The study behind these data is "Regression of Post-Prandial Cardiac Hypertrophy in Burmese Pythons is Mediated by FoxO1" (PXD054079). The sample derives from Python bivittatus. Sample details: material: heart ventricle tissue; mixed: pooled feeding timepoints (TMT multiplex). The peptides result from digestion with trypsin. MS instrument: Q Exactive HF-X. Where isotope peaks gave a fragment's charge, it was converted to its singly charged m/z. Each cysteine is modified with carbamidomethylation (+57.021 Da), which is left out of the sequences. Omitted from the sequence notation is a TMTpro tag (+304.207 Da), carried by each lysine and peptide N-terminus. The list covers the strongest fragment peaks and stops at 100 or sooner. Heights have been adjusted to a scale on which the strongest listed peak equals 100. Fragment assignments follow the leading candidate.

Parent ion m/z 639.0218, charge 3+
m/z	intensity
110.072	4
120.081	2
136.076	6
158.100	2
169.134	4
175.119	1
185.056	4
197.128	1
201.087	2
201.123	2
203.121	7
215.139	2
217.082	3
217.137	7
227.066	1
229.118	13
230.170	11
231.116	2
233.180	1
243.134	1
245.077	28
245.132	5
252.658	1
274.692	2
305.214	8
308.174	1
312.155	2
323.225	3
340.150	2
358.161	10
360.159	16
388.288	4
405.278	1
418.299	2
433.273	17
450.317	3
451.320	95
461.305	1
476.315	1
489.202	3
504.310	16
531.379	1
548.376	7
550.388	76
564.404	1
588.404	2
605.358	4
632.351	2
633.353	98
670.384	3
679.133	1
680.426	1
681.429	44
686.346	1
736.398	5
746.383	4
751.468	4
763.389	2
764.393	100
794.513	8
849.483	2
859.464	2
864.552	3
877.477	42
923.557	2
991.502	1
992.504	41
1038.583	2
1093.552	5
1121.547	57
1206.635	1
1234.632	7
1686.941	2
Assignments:
| m/z | ion |
|---|---|
| 451.320 | y1 |
| 550.388 | y2 |
| 681.429 | y3 |
| 794.513 | y4 |
| 923.557 | y5 |
| 1038.583 | y6 |
| 433.273 | b1 |
| 504.310 | b2 |
| 633.353 | b3 |
| 764.393 | b4 |
| 877.477 | b5 |
| 992.504 | b6 |
| 1121.547 | b7 |
| 1234.632 | b8 |
| 746.383 | b4-H2O |
| 859.464 | b5-H2O |
| 405.278 | a1 |
| 476.315 | a2 |
| 605.358 | a3 |
| 736.398 | a4 |
| 849.483 | a5 |
| 1093.552 | a7 |
| 1206.635 | a8 |
| 201.087 | int. AE |
| 201.123 | int. LD-CO |
| 203.121 | int. MV-CO |
| 215.139 | int. EL-CO |
| 217.082 | int. DE-CO |
| 217.137 | int. ML-CO |
| 227.066 | int. DE-H2O |
| 229.118 | int. LD |
| 231.116 | int. MV |
| 243.134 | int. EL |
| 245.077 | int. DE |
| 245.132 | int. ML |
| 340.150 | int. LDE-H2O |
| 358.161 | int. LDE |
| 360.159 | int. MLD |
| 489.202 | int. EMLD |
| 305.214 | whole tag |
Call: QAEMLDELMVK
Assignment confidence: near certain, 99%
Precursor error: -0.8 ppm; Bonds covered: 10 of 10; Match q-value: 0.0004; From protein: Adenylate kinase 3 (AK2, A0A9F2RBZ2); Protein positions: 59-69; Measured neutral mass: 1914.044 Da